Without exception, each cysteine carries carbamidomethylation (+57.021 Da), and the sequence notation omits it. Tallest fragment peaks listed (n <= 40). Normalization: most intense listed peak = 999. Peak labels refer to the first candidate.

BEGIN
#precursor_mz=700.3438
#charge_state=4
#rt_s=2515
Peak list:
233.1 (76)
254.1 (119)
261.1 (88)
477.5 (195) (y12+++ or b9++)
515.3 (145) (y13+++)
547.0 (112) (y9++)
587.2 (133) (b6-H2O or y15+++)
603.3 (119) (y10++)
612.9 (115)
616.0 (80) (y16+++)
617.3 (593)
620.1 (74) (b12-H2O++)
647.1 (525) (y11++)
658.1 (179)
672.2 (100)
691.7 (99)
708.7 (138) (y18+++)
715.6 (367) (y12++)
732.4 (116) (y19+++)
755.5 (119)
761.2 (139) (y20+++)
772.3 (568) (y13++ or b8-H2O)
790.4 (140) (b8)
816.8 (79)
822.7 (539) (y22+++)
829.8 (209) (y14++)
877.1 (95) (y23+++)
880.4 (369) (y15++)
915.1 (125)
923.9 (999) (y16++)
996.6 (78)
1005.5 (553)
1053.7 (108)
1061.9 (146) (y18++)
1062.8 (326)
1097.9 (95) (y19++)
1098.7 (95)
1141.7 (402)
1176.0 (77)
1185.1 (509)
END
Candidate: GIYPSSANYSTDLHSLGQYVQEGRR - 0.99
Mods: none; Formula: C121H184N36O41; Monoisotopic mass: 2797.3420 Da; Error: +1.5 ppm; Matched intensity: 58%; Cleavages seen: 14 of 24; Source protein: Glucose-6-phosphate isomerase (pgi, P80860); Residues: 298-322; Protein's organism: Bacillus subtilis; Observed mass: 2797.346 Da; Order not fixed by the main ion series: G1-I2, P4-S5, G17-R25

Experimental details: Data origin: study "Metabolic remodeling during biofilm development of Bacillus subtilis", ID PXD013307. Sampled organism(s): Bacillus subtilis subsp. subtilis NCIB 3610 = ATCC 6051 = DSM 10. Digestion of the proteins employed trypsin. Fragmentation mode: HCD. Fragment masses are of low resolution, good to about 0.5 m/z.